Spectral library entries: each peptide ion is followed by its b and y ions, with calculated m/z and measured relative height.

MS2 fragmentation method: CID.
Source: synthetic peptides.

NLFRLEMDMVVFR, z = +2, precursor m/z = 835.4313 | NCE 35
mass=322.187 intensity=0.020 ann=y2
mass=375.203 intensity=0.040 ann=b3
mass=383.699 intensity=0.020 ann=y6²⁺
mass=421.256 intensity=0.060 ann=y3
mass=510.253 intensity=0.030 ann=b8²⁺
mass=520.324 intensity=0.040 ann=y4
mass=531.304 intensity=0.060 ann=b4
mass=570.283 intensity=0.020 ann=y9²⁺
mass=575.773 intensity=0.030 ann=b9²⁺
mass=625.307 intensity=0.090 ann=b10²⁺
mass=644.388 intensity=0.080 ann=b5
mass=648.334 intensity=0.040 ann=y10²⁺
mass=651.365 intensity=1.000 ann=y5
mass=674.841 intensity=0.040 ann=b11²⁺
mass=721.868 intensity=0.100 ann=y11²⁺
mass=748.375 intensity=0.060 ann=b12²⁺
mass=766.392 intensity=0.110 ann=y6
mass=773.430 intensity=0.240 ann=b6
mass=778.410 intensity=0.060 ann=y12²⁺
mass=897.432 intensity=0.260 ann=y7
mass=904.471 intensity=0.030 ann=b7
mass=1019.498 intensity=0.980 ann=b8
mass=1026.475 intensity=0.180 ann=y8
mass=1139.559 intensity=0.210 ann=y9
mass=1150.538 intensity=0.120 ann=b9
mass=1249.607 intensity=0.120 ann=b10
mass=1295.660 intensity=0.020 ann=y10
mass=1348.675 intensity=0.130 ann=b11
mass=1495.744 intensity=0.130 ann=b12

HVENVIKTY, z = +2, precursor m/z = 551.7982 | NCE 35
mass=182.081 intensity=0.240 ann=y1
mass=237.135 intensity=0.360 ann=b2
mass=283.129 intensity=0.380 ann=y2
mass=366.177 intensity=0.050 ann=b3
mass=369.213 intensity=0.010 ann=y6²⁺
mass=410.737 intensity=0.020 ann=b7²⁺
mass=411.224 intensity=0.270 ann=y3
mass=433.735 intensity=0.020 ann=y7²⁺
mass=461.261 intensity=0.940 ann=b8²⁺
mass=480.220 intensity=0.070 ann=b4
mass=524.308 intensity=0.130 ann=y4
mass=579.289 intensity=0.320 ann=b5
mass=623.376 intensity=0.030 ann=y5
mass=692.373 intensity=1.000 ann=b6
mass=737.419 intensity=0.080 ann=y6
mass=820.468 intensity=0.740 ann=b7
mass=866.462 intensity=0.400 ann=y7
mass=921.515 intensity=0.040 ann=b8
mass=965.530 intensity=0.110 ann=y8

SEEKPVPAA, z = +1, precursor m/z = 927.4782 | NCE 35
mass=346.124 intensity=0.060 ann=b3
mass=357.213 intensity=0.020 ann=y4
mass=454.266 intensity=0.420 ann=y5
mass=474.219 intensity=0.110 ann=b4
mass=571.272 intensity=0.040 ann=b5
mass=582.361 intensity=0.090 ann=y6
mass=670.341 intensity=1.000 ann=b6
mass=711.404 intensity=0.310 ann=y7
mass=767.393 intensity=0.040 ann=b7
mass=838.430 intensity=0.260 ann=b8

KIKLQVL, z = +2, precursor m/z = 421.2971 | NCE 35
mass=132.102 intensity=0.059 ann=y1
mass=231.170 intensity=0.206 ann=y2
mass=242.186 intensity=0.206 ann=b2
mass=355.750 intensity=1.000 ann=b6²⁺
mass=359.229 intensity=0.059 ann=y3
mass=370.281 intensity=0.088 ann=b3
mass=472.313 intensity=0.059 ann=y4
mass=483.365 intensity=0.059 ann=b4
mass=600.408 intensity=0.235 ann=y5
mass=611.424 intensity=0.177 ann=b5
mass=710.492 intensity=0.147 ann=b6
mass=713.492 intensity=0.471 ann=y6

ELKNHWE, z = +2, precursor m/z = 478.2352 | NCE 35
mass=148.060 intensity=0.050 ann=y1
mass=243.134 intensity=0.070 ann=b2
mass=311.669 intensity=0.010 ann=b5²⁺
mass=334.140 intensity=0.800 ann=y2
mass=357.172 intensity=0.270 ann=y5²⁺
mass=371.229 intensity=0.070 ann=b3
mass=404.709 intensity=0.820 ann=b6²⁺
mass=413.714 intensity=1.000 ann=y6²⁺
mass=471.199 intensity=0.080 ann=y3
mass=485.272 intensity=0.020 ann=b4
mass=585.242 intensity=0.250 ann=y4
mass=622.331 intensity=0.520 ann=b5
mass=713.337 intensity=0.330 ann=y5
mass=808.410 intensity=0.050 ann=b6
mass=826.421 intensity=0.010 ann=y6

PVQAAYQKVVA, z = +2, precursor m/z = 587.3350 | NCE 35
mass=189.123 intensity=0.050 ann=y2
mass=197.128 intensity=0.030 ann=b2
mass=288.192 intensity=0.020 ann=y3
mass=325.187 intensity=0.120 ann=b3
mass=389.727 intensity=0.010 ann=y7²⁺
mass=396.224 intensity=0.070 ann=b4
mass=416.287 intensity=0.040 ann=y4
mass=425.245 intensity=0.010 ann=y8²⁺
mass=443.743 intensity=0.100 ann=b8²⁺
mass=467.261 intensity=0.260 ann=b5
mass=489.274 intensity=0.050 ann=y9²⁺
mass=493.277 intensity=0.870 ann=b9²⁺
mass=538.809 intensity=0.040 ann=y10²⁺
mass=542.811 intensity=1.000 ann=b10²⁺
mass=544.345 intensity=0.080 ann=y5
mass=630.325 intensity=0.140 ann=b6
mass=707.409 intensity=0.100 ann=y6
mass=758.383 intensity=0.180 ann=b7
mass=778.446 intensity=0.120 ann=y7
mass=849.483 intensity=0.080 ann=y8
mass=886.478 intensity=0.140 ann=b8
mass=977.541 intensity=0.080 ann=y9
mass=985.547 intensity=0.430 ann=b9

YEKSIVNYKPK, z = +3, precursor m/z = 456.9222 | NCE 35
mass=147.113 intensity=0.041 ann=y1
mass=244.166 intensity=0.108 ann=y2
mass=268.166 intensity=0.027 ann=y4²⁺
mass=293.113 intensity=0.149 ann=b2
mass=311.166 intensity=0.027 ann=b5²⁺
mass=325.187 intensity=0.135 ann=y5²⁺
mass=360.700 intensity=0.068 ann=b6²⁺
mass=372.261 intensity=0.095 ann=y3
mass=374.721 intensity=0.122 ann=y6²⁺
mass=417.721 intensity=0.041 ann=b7²⁺
mass=421.208 intensity=0.054 ann=b3
mass=431.263 intensity=0.027 ann=y7²⁺
mass=474.779 intensity=0.108 ann=y8²⁺
mass=499.253 intensity=0.041 ann=b8²⁺
mass=508.240 intensity=0.081 ann=b4
mass=535.324 intensity=0.270 ann=y4
mass=538.827 intensity=0.784 ann=y9²⁺
mass=563.301 intensity=0.095 ann=b9²⁺
mass=603.348 intensity=1.000 ann=y10²⁺
mass=611.827 intensity=0.108 ann=b10²⁺
mass=621.324 intensity=0.581 ann=b5
mass=649.367 intensity=0.527 ann=y5
mass=720.393 intensity=0.108 ann=b6
mass=748.435 intensity=0.054 ann=y6
mass=834.436 intensity=0.027 ann=b7
mass=948.551 intensity=0.027 ann=y8

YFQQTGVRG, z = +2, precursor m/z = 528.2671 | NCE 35
mass=232.140 intensity=0.250 ann=y2
mass=311.139 intensity=0.390 ann=b2
mass=331.209 intensity=0.060 ann=y3
mass=373.201 intensity=0.290 ann=y7²⁺
mass=388.230 intensity=0.470 ann=y4
mass=439.198 intensity=0.220 ann=b3
mass=446.735 intensity=0.130 ann=y8²⁺
mass=489.278 intensity=0.480 ann=y5
mass=490.751 intensity=0.320 ann=b8²⁺
mass=567.256 intensity=0.120 ann=b4
mass=617.337 intensity=0.680 ann=y6
mass=668.304 intensity=0.150 ann=b5
mass=725.325 intensity=0.020 ann=b6
mass=745.395 intensity=1.000 ann=y7
mass=824.394 intensity=0.070 ann=b7
mass=892.464 intensity=0.050 ann=y8

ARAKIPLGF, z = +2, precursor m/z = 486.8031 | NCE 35
mass=166.086 intensity=0.170 ann=y1
mass=223.108 intensity=0.080 ann=y2
mass=228.146 intensity=0.050 ann=b2
mass=270.684 intensity=0.010 ann=b5²⁺
mass=299.183 intensity=0.020 ann=b3
mass=319.211 intensity=0.210 ann=b6²⁺
mass=336.192 intensity=0.050 ann=y3
mass=373.234 intensity=0.020 ann=y7²⁺
mass=375.753 intensity=1.000 ann=b7²⁺
mass=404.264 intensity=0.380 ann=b8²⁺
mass=427.278 intensity=0.140 ann=b4
mass=433.245 intensity=0.740 ann=y4
mass=451.285 intensity=0.030 ann=y8²⁺
mass=540.362 intensity=0.840 ann=b5
mass=546.329 intensity=0.050 ann=y5
mass=637.414 intensity=0.060 ann=b6
mass=674.424 intensity=0.010 ann=y6
mass=745.461 intensity=0.080 ann=y7
mass=750.498 intensity=0.120 ann=b7
mass=807.520 intensity=0.150 ann=b8

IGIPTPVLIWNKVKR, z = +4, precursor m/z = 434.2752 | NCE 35
mass=171.113 intensity=0.030 ann=b2
mass=284.197 intensity=0.030 ann=b3
mass=315.199 intensity=0.010 ann=y7³⁺
mass=352.894 intensity=0.030 ann=y8³⁺
mass=415.753 intensity=0.050 ann=y6²⁺
mass=418.268 intensity=0.150 ann=y10³⁺
mass=472.295 intensity=0.060 ann=y7²⁺
mass=482.297 intensity=0.010 ann=b5
mass=484.301 intensity=1.000 ann=y12³⁺
mass=521.996 intensity=0.170 ann=y13³⁺
mass=528.837 intensity=0.120 ann=y8²⁺
mass=541.003 intensity=0.030 ann=y14³⁺
mass=578.372 intensity=0.030 ann=y9²⁺
mass=579.350 intensity=0.030 ann=b6
mass=626.898 intensity=0.160 ann=y10²⁺
mass=678.419 intensity=0.020 ann=b7
mass=725.948 intensity=0.150 ann=y12²⁺